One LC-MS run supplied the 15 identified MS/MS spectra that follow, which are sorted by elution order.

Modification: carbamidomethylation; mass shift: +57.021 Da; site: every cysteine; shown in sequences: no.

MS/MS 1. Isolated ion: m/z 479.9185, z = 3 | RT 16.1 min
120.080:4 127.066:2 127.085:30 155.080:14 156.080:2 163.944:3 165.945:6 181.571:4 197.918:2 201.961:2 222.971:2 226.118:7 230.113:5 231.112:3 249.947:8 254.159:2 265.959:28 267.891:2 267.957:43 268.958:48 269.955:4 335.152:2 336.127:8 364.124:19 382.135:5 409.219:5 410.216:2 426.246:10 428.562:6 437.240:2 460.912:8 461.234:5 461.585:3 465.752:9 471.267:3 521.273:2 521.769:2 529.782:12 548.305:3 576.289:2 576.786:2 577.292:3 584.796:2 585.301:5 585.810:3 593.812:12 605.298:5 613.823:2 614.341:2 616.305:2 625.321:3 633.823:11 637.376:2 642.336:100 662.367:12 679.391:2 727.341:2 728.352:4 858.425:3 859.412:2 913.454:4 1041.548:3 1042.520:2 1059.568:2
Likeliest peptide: GPPQQGGHPRPPRG (99%)
Precursor mass error: -3.4 ppm
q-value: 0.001
Taxon: Homo sapiens
Precursor neutral mass: 1436.734 Da
Fragment ions: 127.085 a2, 155.080 b2, 226.118 internal-PQ, 254.159 internal-PR, 409.219 y4-NH3, 426.246 y4, 428.562 y12 3+, 437.240 y8 2+, 460.912 y13 3+, 465.752 y9 2+, 521.273 y10-NH3 2+, 529.782 y10 2+, 585.301 y11-NH3 2+, 593.812 y11 2+, 633.823 y12-NH3 2+, 642.336 y12 2+, 662.367 y6-NH3, 679.391 y6, 913.454 y9-NH3, 1041.548 y10-NH3

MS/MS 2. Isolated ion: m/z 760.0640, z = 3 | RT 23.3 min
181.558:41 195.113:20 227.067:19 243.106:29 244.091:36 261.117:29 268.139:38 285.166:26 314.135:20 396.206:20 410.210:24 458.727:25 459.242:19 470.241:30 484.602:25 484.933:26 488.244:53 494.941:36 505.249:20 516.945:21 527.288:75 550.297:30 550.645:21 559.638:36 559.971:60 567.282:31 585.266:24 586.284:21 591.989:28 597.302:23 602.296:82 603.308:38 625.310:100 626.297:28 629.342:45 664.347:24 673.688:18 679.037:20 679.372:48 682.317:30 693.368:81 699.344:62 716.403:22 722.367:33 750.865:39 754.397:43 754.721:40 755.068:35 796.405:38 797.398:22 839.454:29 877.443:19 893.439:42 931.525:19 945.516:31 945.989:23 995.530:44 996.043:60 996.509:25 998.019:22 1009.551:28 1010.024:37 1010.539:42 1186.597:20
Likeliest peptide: QRPPKPGGHHRHPPPPPFQN (90%)
Precursor mass error: -3.4 ppm
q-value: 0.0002
Taxon: Homo sapiens
Precursor neutral mass: 2277.170 Da
Fragment ions: 243.106 y2-H2O, 244.091 y2-NH3, 261.117 y2, 268.139 b2-NH3, 285.166 b2, 470.241 internal-PPFQ, 488.244 internal-GHHR, 505.249 y4, 585.266 y5-NH3, 602.296 y5, 664.347 internal-PPPPFQ, 682.317 y6-NH3, 693.368 b12 2+, 699.344 y6, 722.367 y12-NH3 2+, 750.865 y13-NH3 2+, 754.397 precursor-NH3 3+, 796.405 y7, 893.439 y8, 1009.551 b18 2+, 1186.597 y10

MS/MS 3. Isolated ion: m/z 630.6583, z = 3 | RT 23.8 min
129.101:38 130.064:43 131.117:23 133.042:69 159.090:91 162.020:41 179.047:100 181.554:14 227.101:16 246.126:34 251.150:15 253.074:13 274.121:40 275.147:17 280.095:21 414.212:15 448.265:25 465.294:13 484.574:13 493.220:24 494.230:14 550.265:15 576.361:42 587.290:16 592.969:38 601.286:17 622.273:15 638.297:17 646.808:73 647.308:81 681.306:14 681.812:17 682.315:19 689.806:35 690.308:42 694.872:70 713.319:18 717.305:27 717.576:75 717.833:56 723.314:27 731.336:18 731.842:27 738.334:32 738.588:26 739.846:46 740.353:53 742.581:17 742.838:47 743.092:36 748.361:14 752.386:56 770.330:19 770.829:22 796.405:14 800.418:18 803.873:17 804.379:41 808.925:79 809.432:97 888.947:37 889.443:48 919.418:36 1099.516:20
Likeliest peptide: LCLDGKRKPVTEARSC (99%)
Precursor mass error: -4.3 ppm
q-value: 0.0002
Taxon: Homo sapiens
Precursor neutral mass: 1888.953 Da
Fragment ions: 133.042 immonium C(cam), 179.047 y1, 246.126 a2, 274.121 b2, 493.220 y4, 592.969 y15 3+, 622.273 y5, 694.872 y12 2+, 723.314 y6, 752.386 y13 2+, 800.418 y14-NH3 2+, 804.379 y7-H2O, 808.925 y14 2+, 809.432 y14 2+ iso1, 888.947 y15 2+, 889.443 y15 2+ iso1, 919.418 y8

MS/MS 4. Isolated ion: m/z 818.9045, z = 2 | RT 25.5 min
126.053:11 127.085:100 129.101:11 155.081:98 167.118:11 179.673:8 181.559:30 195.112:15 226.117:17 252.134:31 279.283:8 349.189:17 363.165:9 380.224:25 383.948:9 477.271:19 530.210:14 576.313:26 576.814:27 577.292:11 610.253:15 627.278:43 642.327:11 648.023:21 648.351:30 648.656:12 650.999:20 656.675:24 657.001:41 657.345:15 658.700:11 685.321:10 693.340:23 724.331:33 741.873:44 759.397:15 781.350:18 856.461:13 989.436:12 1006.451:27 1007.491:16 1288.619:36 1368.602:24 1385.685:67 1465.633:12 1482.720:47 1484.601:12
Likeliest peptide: GPPPPGKPQGPPPQGDN (99%)
Precursor mass error: -3.7 ppm
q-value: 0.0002
Taxon: Homo sapiens
Precursor neutral mass: 1635.794 Da
Fragment ions: 127.085 a2, 155.081 b2, 167.118 internal-PP-CO, 195.112 internal-PP, 226.117 internal-PQ, 252.134 b3, 349.189 b4, 530.210 y5, 610.253 y6-NH3, 627.278 y6, 693.340 y14 2+, 724.331 y7, 741.873 y15 2+, 781.350 y8, 856.461 b9, 989.436 y10-NH3, 1006.451 y10, 1288.619 y13, 1385.685 y14, 1482.720 y15

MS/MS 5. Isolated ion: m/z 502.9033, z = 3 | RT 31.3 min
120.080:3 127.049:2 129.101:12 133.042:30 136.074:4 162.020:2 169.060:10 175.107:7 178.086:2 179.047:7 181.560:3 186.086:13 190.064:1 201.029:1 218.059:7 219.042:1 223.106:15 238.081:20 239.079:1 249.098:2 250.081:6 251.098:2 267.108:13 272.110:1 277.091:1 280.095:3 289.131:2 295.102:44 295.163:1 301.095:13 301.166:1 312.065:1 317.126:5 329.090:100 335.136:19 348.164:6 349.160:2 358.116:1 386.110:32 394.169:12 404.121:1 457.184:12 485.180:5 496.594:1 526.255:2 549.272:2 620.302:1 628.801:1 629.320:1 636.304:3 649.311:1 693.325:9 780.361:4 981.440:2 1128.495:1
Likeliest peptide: SYKFSNSGSRITC (90%)
Precursor mass error: -3.5 ppm
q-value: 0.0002
Taxon: Homo sapiens
Precursor neutral mass: 1505.688 Da
Fragment ions: 120.080 immonium F, 133.042 immonium C(cam), 136.074 immonium Y, 179.047 y1, 223.106 a2, 251.098 b2, 280.095 y2, 526.255 b4, 549.272 y4, 628.801 y11 2+, 636.304 y5, 693.325 y6, 780.361 y7, 981.440 y9, 1128.495 y10

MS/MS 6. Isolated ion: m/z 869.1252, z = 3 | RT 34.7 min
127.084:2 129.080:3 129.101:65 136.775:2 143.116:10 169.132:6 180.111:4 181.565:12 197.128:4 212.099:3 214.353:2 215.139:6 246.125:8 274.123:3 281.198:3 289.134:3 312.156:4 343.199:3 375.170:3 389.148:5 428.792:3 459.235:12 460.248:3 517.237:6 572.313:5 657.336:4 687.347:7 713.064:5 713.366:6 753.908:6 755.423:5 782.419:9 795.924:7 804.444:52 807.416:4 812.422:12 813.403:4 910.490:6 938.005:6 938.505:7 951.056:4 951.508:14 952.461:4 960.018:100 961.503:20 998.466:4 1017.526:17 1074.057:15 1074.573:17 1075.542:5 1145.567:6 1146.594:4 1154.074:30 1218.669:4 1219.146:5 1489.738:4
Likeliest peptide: GIKCLDPVDTPNPTRRKPGKCPV (90%)
Precursor mass error: -3.5 ppm
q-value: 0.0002
Taxon: Homo sapiens
Precursor neutral mass: 2604.354 Da
Fragment ions: 143.116 a2, 197.128 y2-H2O, 215.139 y2, 246.125 internal-CL-CO, 274.123 internal-CL, 281.198 b3-H2O, 289.134 internal-KC, 312.156 internal-DPV, 375.170 y3, 389.148 internal-CLD, 459.235 b4, 572.313 b5, 657.336 y6, 687.347 b6, 753.908 y13 2+, 795.924 y14-NH3 2+, 804.444 y14 2+, 812.422 y21 3+, 951.508 y17-NH3 2+, 960.018 y17 2+, 1017.526 y18 2+, 1074.057 y19 2+, 1145.567 y20-NH3 2+, 1154.074 y20 2+

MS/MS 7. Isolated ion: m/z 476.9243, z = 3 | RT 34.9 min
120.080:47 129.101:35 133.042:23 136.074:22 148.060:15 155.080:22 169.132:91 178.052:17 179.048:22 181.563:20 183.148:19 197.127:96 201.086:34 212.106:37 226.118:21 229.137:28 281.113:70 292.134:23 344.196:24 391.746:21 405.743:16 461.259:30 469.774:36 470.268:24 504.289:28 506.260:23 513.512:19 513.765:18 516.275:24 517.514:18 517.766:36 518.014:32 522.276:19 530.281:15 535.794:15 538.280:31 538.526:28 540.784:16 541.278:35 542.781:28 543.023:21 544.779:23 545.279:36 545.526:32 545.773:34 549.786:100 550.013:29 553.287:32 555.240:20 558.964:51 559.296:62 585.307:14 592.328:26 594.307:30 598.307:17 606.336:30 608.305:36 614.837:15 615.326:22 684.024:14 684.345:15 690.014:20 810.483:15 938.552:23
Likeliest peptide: IKRDSPIQCIQA (90%)
Precursor mass error: -3.1 ppm
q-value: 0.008
Taxon: Homo sapiens
Precursor neutral mass: 1427.751 Da
Fragment ions: 133.042 immonium C(cam), 201.086 y2-NH3, 405.743 b7 2+, 461.259 b8-NH3 2+, 469.774 b8 2+, 540.784 b9-H2O 2+, 541.278 b9-NH3 2+, 549.786 b9 2+, 594.307 y10 2+, 606.336 b10 2+, 810.483 b7, 938.552 b8

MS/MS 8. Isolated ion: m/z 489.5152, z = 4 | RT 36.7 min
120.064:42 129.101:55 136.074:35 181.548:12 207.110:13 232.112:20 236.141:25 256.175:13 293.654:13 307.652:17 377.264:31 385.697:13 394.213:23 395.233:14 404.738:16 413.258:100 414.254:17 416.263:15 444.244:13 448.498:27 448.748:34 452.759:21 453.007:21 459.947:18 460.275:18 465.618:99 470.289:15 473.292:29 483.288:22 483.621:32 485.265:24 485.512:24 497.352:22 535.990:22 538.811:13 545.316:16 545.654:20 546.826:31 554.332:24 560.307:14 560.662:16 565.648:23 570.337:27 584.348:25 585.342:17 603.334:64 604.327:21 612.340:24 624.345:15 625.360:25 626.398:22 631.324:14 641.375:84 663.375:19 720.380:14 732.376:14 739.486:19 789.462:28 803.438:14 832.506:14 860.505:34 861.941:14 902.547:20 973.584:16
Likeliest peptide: KKCVDTMAYEKRVLIT (90%)
Precursor mass error: -3.2 ppm
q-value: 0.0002
Taxon: Homo sapiens
Precursor neutral mass: 1954.032 Da
Fragment ions: 120.064 y1, 129.101 b2 2+, 136.074 immonium Y, 307.652 b5-NH3 2+, 485.265 precursor-NH3 4+, 485.512 precursor-NH3 4+ iso1, 497.352 internal-KRVL, 546.826 y9 2+, 603.334 y10-H2O 2+, 612.340 y10 2+, 631.324 b5, 720.380 y12 2+, 732.376 b6, 861.941 b14 2+

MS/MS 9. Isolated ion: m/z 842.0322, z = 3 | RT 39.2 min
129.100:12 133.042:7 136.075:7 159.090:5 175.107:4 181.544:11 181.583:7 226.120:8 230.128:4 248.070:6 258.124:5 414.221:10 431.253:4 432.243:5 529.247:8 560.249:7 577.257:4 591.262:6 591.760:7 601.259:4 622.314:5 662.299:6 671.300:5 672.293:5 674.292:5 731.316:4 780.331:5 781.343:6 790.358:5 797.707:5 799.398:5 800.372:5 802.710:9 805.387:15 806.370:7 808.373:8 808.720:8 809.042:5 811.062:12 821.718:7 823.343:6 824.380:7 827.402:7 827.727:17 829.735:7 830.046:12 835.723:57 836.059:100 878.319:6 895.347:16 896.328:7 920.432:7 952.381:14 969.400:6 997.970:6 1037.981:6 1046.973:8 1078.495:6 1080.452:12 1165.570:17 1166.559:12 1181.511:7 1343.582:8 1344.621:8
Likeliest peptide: RYWCNDGKTPGAVNACHLSCSA (90%)
Precursor mass error: -3.7 ppm
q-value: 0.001
Taxon: Homo sapiens
Precursor neutral mass: 2523.075 Da
Fragment ions: 133.042 immonium C(cam), 136.075 immonium Y, 159.090 immonium W, 591.262 b9 2+, 591.760 b9 2+ iso1, 672.293 y13 2+, 674.292 y6, 780.331 b5, 806.370 y16-H2O 2+, 878.319 b6-NH3, 895.347 b6, 952.381 b7, 1080.452 b8, 1181.511 b9, 1343.582 y13

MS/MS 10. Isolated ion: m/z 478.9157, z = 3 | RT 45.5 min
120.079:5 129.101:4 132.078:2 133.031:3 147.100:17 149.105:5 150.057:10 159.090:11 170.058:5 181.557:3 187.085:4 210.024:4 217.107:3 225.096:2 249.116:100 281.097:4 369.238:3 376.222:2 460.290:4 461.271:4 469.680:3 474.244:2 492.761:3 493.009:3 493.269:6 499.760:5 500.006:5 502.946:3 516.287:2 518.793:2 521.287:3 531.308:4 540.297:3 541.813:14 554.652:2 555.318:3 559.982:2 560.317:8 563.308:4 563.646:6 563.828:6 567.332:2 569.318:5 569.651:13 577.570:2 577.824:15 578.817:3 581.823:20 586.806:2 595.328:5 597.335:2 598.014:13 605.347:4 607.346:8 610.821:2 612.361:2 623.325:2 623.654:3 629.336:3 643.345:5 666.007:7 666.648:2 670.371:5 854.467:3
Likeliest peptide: SHRTLKNFGLMM (90%)
Precursor mass error: -1.3 ppm
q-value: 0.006
Taxon: Homo sapiens
Precursor neutral mass: 1433.725 Da
Fragment ions: 120.079 immonium F, 150.057 y1, 225.096 b2, 281.097 y2, 521.287 b9 2+, 567.332 a5, 569.318 b10-NH3 2+, 577.824 b10 2+, 595.328 b5, 643.345 b11 2+

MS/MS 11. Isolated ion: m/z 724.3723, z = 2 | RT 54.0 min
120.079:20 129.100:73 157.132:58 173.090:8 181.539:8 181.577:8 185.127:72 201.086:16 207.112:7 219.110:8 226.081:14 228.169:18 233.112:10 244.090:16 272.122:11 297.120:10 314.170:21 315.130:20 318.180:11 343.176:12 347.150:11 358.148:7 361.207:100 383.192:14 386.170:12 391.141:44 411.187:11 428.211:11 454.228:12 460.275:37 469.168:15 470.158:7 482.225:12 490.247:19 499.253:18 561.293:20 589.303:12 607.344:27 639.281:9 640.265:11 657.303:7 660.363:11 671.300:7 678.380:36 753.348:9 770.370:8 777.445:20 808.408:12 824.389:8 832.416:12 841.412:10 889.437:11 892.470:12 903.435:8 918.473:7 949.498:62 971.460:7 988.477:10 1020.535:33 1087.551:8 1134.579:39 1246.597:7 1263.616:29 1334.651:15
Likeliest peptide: LAENAGDVAFVKDV (99%)
Precursor mass error: -3.7 ppm
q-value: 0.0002
Taxon: Homo sapiens
Precursor neutral mass: 1446.730 Da
Fragment ions: 120.079 immonium F, 157.132 a2, 173.090 internal-AE-CO, 185.127 b2, 201.086 internal-AE, 219.110 internal-AF, 226.081 internal-EN-H2O, 228.169 internal-VK, 233.112 y2, 244.090 internal-EN, 272.122 internal-GDV, 297.120 internal-AEN-H2O, 314.170 b3, 315.130 internal-AEN, 318.180 internal-VAF, 361.207 y3, 411.187 b4-NH3, 428.211 b4, 460.275 y4, 482.225 b5-NH3, 499.253 b5, 607.344 y5, 660.363 y6-H2O, 671.300 b7, 678.380 y6, 753.348 b8-NH3, 770.370 b8, 777.445 y7, 824.389 b9-NH3, 841.412 b9, 892.470 y8, 949.498 y9, 971.460 b10-NH3, 988.477 b10, 1020.535 y10, 1087.551 b11, 1134.579 y11, 1246.597 y12-NH3, 1263.616 y12, 1334.651 y13

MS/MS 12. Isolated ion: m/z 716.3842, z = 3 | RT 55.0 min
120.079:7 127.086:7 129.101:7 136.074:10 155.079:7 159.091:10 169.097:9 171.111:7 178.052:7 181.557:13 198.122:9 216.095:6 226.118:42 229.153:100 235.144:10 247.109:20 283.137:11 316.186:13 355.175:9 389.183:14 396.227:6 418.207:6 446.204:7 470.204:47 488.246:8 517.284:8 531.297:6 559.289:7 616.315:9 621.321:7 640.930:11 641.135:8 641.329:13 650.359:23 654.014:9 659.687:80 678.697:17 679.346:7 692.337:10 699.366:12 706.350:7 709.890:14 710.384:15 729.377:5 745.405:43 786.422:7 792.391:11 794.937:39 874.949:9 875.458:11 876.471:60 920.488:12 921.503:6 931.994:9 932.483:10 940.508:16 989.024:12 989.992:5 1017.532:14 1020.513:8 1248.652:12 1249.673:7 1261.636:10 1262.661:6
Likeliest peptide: LGPQYVAGITNLKKCSTSPL (99%)
Precursor mass error: -6.9 ppm
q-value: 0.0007
Taxon: Homo sapiens
Precursor neutral mass: 2146.131 Da
Fragment ions: 136.074 immonium Y, 171.111 b2, 198.122 internal-PQ-CO, 226.118 internal-PQ, 229.153 y2, 283.137 internal-GPQ, 316.186 y3, 389.183 internal-PQY, 396.227 b4, 446.204 internal-GPQY, 488.246 internal-PQYV, 517.284 y9 2+, 559.289 b5, 616.315 y11-NH3 2+, 641.329 b6-NH3, 659.687 y18 3+, 678.697 y19 3+, 709.890 y13 2+, 710.384 precursor-H2O 3+, 745.405 y14 2+, 786.422 b8, 792.391 y7, 794.937 y15 2+, 876.471 y16 2+, 920.488 y8, 931.994 y17-NH3 2+, 940.508 y17 2+, 989.024 y18 2+, 1017.532 y19 2+, 1248.652 y11

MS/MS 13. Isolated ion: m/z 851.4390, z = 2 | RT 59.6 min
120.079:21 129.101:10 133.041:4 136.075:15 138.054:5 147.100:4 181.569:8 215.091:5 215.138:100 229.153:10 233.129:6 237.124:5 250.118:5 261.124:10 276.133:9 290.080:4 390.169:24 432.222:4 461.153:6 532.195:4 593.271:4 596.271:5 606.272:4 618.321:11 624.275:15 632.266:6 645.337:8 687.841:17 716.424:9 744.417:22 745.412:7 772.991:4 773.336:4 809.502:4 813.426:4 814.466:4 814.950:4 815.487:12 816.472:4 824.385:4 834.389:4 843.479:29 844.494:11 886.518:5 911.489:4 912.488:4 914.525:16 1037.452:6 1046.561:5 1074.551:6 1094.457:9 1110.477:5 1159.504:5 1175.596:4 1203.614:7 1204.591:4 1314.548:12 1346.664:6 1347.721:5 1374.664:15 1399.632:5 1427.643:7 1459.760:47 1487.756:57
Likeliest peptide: AGFRNVVVACENGLPV (99%)
Precursor mass error: -2.0 ppm
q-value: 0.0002
Taxon: Homo sapiens
Precursor neutral mass: 1700.863 Da
Fragment ions: 120.079 immonium F, 215.138 y2, 276.133 b3, 290.080 internal-CE, 645.337 b6, 687.841 b13 2+, 716.424 a7, 744.417 b7, 815.487 a8, 843.479 b8, 914.525 b9, 1046.561 a10, 1074.551 b10, 1175.596 a11, 1203.614 b11, 1346.664 a13, 1374.664 b13, 1459.760 a14, 1487.756 b14

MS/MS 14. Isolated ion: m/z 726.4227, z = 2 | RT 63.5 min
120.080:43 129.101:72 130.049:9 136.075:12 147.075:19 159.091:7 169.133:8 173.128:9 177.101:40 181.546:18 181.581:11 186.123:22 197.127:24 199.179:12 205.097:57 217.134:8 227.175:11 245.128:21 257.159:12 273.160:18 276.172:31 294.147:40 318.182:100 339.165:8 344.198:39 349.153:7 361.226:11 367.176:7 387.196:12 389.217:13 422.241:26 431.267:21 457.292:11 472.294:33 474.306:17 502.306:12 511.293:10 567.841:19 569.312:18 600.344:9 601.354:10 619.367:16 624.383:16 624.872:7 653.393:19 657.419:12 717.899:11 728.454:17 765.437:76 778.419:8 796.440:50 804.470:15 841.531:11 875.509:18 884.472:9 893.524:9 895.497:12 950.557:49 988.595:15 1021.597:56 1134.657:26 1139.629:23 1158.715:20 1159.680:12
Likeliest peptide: GFLLAGKPVFKFQ (99%)
Precursor mass error: -1.9 ppm
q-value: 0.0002
Taxon: Homo sapiens
Precursor neutral mass: 1450.831 Da
Fragment ions: 120.080 immonium F, 130.049 y1-NH3, 147.075 y1, 177.101 a2, 186.123 internal-GK, 205.097 b2, 227.175 internal-LL, 276.172 internal-FK, 294.147 y2, 318.182 b3, 344.198 internal-PVF, 422.241 y3, 431.267 b4, 472.294 internal-KPVF, 474.306 a5, 502.306 b5, 511.293 y9 2+, 567.841 y10 2+, 569.312 y4, 619.367 internal-PVFKF, 624.383 y11 2+, 653.393 b12 2+, 765.437 y6, 893.524 y7, 950.557 y8, 1021.597 y9, 1134.657 y10, 1158.715 b11

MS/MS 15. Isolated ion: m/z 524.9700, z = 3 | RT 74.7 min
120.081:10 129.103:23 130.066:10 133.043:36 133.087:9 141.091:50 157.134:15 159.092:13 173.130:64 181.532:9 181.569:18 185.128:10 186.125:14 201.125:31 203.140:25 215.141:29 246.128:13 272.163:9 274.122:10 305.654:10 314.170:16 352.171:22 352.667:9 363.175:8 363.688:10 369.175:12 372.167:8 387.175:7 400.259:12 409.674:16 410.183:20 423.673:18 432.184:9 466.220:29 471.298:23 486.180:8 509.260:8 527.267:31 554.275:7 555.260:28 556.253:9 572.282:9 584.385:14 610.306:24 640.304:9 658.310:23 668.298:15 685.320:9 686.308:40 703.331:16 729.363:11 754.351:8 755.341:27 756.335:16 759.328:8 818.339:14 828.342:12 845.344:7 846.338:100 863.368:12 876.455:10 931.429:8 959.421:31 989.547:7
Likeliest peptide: ALGSEITGFLLAGKPV (90%)
Precursor mass error: -2.6 ppm
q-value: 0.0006
Taxon: Homo sapiens
Precursor neutral mass: 1571.888 Da
Fragment ions: 120.081 immonium F, 157.134 a2, 185.128 b2, 215.141 y2, 400.259 y4, 471.298 y5, 584.385 y6, 876.455 b9, 989.547 b10

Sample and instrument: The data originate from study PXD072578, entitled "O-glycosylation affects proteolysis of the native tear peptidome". The sample is from Homo sapiens. Sample details: material: tear fluid; extract: endogenous peptides (10 kDa filtrate). Peptides analyzed as is, no protease digest. Note that the data were acquired on Orbitrap Eclipse with HCD fragmentation.